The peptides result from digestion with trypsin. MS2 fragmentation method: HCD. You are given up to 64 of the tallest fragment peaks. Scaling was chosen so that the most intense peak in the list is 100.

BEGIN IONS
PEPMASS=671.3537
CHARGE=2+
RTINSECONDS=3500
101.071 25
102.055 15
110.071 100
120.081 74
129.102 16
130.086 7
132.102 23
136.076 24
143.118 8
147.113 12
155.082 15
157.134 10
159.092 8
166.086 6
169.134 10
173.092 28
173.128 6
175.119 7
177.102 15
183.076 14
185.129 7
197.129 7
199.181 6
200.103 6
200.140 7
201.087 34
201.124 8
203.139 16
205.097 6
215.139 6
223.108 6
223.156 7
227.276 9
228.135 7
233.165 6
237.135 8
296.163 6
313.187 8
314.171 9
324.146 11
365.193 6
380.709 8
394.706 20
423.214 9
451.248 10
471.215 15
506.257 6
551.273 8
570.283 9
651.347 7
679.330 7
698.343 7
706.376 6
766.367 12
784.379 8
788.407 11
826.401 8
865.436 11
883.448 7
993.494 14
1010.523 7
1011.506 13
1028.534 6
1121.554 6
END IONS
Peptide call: EALFWHVQQAL (0.99)
PTMs: none | Molecular formula: C64H92N16O16 | Monoisotopic mass: 1340.6877 Da | Error: +3.8 ppm | Explained intensity: 65% | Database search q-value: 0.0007 | Precursor neutral mass: 1340.693 Da | Order not fixed by the main ion series: E1-A2, F4-H6
Fragment annotation:
  101.071 Imm-Q
  102.055 a1
  110.071 Imm-H
  120.081 Imm-F
  132.102 y1
  159.092 Imm-W
  173.092 a2
  183.076 b2-H2O
  185.129 y2-H2O
  200.103 internal QA
  200.140 internal VQ-CO
  201.087 b2
  203.139 y2
  228.135 internal VQ
  237.135 internal HV
  296.163 b3-H2O
  313.187 y3-H2O
  314.171 b3
  324.146 internal WH
  365.193 internal HVQ
  423.214 internal WHV
  471.215 internal FWH
  506.257 b8 2+
  551.273 internal WHVQ
  570.283 b9 2+
  766.367 b6-H2O
  784.379 b6
  865.436 b7-H2O
  883.448 b7
  993.494 b8-H2O
  1011.506 b8
  1028.534 y8
  1121.554 b9-H2O